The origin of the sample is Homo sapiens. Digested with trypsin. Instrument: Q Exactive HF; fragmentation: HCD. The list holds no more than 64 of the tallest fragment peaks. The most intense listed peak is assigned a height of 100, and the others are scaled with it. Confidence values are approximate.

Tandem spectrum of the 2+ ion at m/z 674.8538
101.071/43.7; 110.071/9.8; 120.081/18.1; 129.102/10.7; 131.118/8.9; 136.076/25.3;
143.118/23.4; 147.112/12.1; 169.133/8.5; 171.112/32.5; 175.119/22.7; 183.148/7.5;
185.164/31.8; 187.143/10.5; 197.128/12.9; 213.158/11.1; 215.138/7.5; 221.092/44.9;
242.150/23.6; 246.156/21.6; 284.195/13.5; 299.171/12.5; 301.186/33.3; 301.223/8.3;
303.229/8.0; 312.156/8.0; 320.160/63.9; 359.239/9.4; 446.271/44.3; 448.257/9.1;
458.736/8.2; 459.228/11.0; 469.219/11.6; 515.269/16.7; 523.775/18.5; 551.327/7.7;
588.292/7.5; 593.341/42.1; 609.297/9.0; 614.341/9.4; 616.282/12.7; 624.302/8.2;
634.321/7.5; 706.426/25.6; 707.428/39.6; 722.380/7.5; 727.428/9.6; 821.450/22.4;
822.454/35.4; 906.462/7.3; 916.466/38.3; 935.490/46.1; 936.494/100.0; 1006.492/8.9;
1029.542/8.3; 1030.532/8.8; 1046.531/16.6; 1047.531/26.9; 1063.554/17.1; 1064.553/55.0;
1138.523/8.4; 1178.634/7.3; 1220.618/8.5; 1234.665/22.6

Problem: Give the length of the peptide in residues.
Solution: Peptide length = 12 residues.

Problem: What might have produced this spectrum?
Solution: {"YGVLPWNAFPGK": "near certain, 99%"}

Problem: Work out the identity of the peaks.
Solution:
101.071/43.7 ?; 110.071/9.8 ?; 120.081/18.1 F immonium; 129.102/10.7 y1-H2O; 131.118/8.9 ?; 136.076/25.3 Y immonium;
143.118/23.4 ?; 147.112/12.1 y1; 169.133/8.5 ?; 171.112/32.5 ?; 175.119/22.7 ?; 183.148/7.5 ?;
185.164/31.8 ?; 187.143/10.5 ?; 197.128/12.9 ?; 213.158/11.1 ?; 215.138/7.5 ?; 221.092/44.9 b2;
242.150/23.6 ?; 246.156/21.6 ?; 284.195/13.5 ?; 299.171/12.5 ?; 301.186/33.3 y3; 301.223/8.3 ?;
303.229/8.0 ?; 312.156/8.0 ?; 320.160/63.9 b3; 359.239/9.4 ?; 446.271/44.3 ?; 448.257/9.1 y4;
458.736/8.2 y8++; 459.228/11.0 ?; 469.219/11.6 PWNA internal; 515.269/16.7 ?; 523.775/18.5 ?; 551.327/7.7 ?;
588.292/7.5 ?; 593.341/42.1 ?; 609.297/9.0 ?; 614.341/9.4 ?; 616.282/12.7 PWNAF internal; 624.302/8.2 ?;
634.321/7.5 ?; 706.426/25.6 ?; 707.428/39.6 ?; 722.380/7.5 ?; 727.428/9.6 ?; 821.450/22.4 ?;
822.454/35.4 ?; 906.462/7.3 ?; 916.466/38.3 y8; 935.490/46.1 ?; 936.494/100.0 ?; 1006.492/8.9 ?;
1029.542/8.3 y9; 1030.532/8.8 ?; 1046.531/16.6 ?; 1047.531/26.9 ?; 1063.554/17.1 ?; 1064.553/55.0 ?;
1138.523/8.4 ?; 1178.634/7.3 ?; 1220.618/8.5 ?; 1234.665/22.6 ?

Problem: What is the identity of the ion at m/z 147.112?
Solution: Peak m/z 147.112 -> y1: the last residue (K), charge 1+.

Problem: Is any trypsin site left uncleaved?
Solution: Zero.